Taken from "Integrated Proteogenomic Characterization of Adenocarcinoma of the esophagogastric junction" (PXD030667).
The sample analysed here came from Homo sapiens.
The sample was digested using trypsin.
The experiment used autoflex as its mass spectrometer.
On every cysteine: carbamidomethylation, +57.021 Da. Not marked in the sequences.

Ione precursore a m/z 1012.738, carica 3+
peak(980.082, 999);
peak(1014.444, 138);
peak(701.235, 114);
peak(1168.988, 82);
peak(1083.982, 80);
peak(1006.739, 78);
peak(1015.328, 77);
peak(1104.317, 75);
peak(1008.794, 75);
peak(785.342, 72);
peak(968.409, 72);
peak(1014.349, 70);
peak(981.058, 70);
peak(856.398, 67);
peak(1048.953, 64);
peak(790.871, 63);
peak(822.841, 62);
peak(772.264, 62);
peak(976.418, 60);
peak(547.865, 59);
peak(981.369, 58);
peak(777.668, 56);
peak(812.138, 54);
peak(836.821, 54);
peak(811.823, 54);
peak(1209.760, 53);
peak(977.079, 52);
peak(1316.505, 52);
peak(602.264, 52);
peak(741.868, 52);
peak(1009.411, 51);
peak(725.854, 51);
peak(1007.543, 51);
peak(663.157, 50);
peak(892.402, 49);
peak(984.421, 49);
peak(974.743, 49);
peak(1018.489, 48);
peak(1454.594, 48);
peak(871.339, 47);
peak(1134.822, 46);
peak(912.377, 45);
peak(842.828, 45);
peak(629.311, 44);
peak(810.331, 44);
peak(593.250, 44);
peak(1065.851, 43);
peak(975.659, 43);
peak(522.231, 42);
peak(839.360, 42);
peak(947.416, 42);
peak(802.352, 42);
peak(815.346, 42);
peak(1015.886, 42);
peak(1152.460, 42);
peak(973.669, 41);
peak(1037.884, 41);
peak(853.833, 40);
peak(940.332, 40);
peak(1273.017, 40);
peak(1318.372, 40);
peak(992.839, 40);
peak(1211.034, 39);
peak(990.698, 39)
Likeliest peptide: VVQAPKEEEEDEQEAS[Phospho]EEKAS[Phospho]EEEK
Estimated confidence: low
Alternatives: n/a
Neutral mass: 3035.192 Da
Fragment ions: y5 = 701.24; y6 = 772.26; y14-98^2 = 842.83; b15^2 = 856.40; y15-18^2 = 940.33; precursor-98^3 = 980.08; precursor-18^3 = 1006.74; b19-98^2 = 1083.98; b22^2 = 1316.51